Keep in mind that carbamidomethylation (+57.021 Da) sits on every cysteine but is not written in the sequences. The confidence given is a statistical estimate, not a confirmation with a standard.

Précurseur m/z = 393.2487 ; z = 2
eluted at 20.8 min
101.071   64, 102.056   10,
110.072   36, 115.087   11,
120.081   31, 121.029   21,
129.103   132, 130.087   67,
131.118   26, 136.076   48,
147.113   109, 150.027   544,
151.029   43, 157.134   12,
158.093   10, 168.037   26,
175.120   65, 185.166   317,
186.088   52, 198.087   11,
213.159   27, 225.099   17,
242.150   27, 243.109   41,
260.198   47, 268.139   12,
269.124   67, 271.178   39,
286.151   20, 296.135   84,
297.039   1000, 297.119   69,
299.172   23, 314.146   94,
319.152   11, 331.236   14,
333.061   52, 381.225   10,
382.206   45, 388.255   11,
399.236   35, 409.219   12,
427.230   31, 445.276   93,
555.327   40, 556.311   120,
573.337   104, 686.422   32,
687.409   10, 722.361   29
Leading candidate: VIQGGAIK
ID confidence: 99%
Could also be: -
Formula: C35H64N10O10; Monoisotopic mass: 784.4807 Da; Matched intensity: 36%; Protein match: MOSC domain protein (FUT82_13405, A0A0B7GUE3); Measured neutral mass: 784.483 Da
Fragment ions: 101.071 = imm Q | 129.103 = y1-H2O | 130.087 = y1-NH3 | 147.113 = y1 | 185.166 = a2 | 186.088 = internal-GGA | 213.159 = b2 | 242.150 = internal-GAI | 243.109 = internal-QGG | 260.198 = y2 | 299.172 = internal-IQG | 314.146 = internal-QGGA | 331.236 = y3 | 388.255 = y4 | 445.276 = y5 | 556.311 = y6-NH3 | 573.337 = y6 | 686.422 = y7

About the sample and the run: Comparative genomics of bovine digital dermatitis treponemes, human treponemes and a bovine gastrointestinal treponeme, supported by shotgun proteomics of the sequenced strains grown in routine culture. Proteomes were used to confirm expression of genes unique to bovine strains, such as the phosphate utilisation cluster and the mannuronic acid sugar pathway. Recorded for this sample: material: cell pellet. The protease used was trypsin. Instrument: Q Exactive.